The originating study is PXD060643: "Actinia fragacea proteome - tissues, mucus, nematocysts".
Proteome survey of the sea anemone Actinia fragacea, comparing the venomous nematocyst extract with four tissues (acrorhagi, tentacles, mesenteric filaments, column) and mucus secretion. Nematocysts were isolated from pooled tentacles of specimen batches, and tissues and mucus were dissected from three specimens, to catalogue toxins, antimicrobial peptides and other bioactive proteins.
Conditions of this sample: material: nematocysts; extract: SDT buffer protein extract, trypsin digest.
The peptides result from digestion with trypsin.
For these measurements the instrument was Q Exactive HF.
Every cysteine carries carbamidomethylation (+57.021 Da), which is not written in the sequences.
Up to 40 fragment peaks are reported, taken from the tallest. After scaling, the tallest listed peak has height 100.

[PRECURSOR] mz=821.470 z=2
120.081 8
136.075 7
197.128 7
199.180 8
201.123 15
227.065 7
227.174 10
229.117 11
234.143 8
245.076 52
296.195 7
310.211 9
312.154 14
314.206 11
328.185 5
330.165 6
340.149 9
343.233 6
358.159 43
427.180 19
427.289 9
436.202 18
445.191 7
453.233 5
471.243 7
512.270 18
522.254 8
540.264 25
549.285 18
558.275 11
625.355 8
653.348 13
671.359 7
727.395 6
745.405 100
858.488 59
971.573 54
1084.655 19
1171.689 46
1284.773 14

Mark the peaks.
- 234.143: y_2
- 436.202: y_4
- 549.285: y_5
- 745.405: y_7
- 858.488: y_8
- 971.573: y_9
- 1084.655: y_10
- 1171.689: y_11
- 1284.773: y_12
- 245.076: b_2
- 358.159: b_3
- 471.243: b_4
- 558.275: b_5
- 671.359: b_6
- 727.395: y_7-H2O
- 227.065: b_2-H2O
- 340.149: b_3-H2O
- 453.233: b_4-H2O
- 540.264: b_5-H2O
- 653.348: b_6-H2O
- 330.165: a_3
- 197.128: internal PV
- 199.180: internal IL-CO
- 201.123: internal LS
- 227.174: internal IL
- 229.117: internal DI
- 296.195: internal ILS-H2O
- 310.211: internal LPV
- 314.206: internal ILS
- 427.289: internal ILSL
- 512.270: internal PVLSD

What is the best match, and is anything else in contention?
EDILSLILPVLSDSK 0.99

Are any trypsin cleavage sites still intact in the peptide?
No missed sites.

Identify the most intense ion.
Assignment for m/z 745.405: y_7, i.e. the last 7 residues (PVLSDSK), charge 1+.

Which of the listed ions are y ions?
y2, y4, y5, y7, y8, y9, y10, y11 and y12.